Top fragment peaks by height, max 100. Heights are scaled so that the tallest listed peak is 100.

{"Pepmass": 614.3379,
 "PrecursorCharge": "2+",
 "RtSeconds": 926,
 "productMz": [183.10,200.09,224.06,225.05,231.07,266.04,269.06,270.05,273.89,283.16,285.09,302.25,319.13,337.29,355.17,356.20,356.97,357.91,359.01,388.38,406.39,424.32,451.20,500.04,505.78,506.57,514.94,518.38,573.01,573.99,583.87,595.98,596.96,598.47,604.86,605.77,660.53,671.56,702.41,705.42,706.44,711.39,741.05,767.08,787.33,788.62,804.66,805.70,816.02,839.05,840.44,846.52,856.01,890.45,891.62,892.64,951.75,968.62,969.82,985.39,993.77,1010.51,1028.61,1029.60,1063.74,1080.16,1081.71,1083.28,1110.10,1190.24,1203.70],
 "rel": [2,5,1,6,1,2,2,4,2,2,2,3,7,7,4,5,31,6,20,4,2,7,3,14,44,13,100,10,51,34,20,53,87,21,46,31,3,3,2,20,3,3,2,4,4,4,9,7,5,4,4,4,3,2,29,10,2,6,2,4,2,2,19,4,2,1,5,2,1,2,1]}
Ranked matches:
1. AQHSVSTEKIK (confidence 99%)
Molecular formula: C52H90N16O18
Calculated monoisotopic mass: 1226.6619 Da
Bond coverage: 8 of 10
Observed mass: 1226.661 Da
Ions assigned: y9++ (514.94); prec-H2O++ (604.86); y8+ (891.62); y6+ (705.42); y9+ (1028.61); y8+ isotope (892.64); y7+ (804.66); b3+ (337.29); b4+ (424.32); b9+ (968.62); b10+ (1081.71); b2+ (200.09); y3+ (388.38); y9+ isotope (1029.60); b8+ (840.44); y6+ isotope (706.44); b7+ (711.39); b4-H2O+ (406.39); b10-H2O+ (1063.74); b9+ isotope (969.82); b2-NH3+ (183.10)

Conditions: The runs appear to be MaxQuant result tables from an Orbitrap Elite acquisition labelled 'Sol', possibly a soluble fraction, numbered 2 to 6. Digestion was done with trypsin. MS2 resolution: low (0.5 m/z tolerance).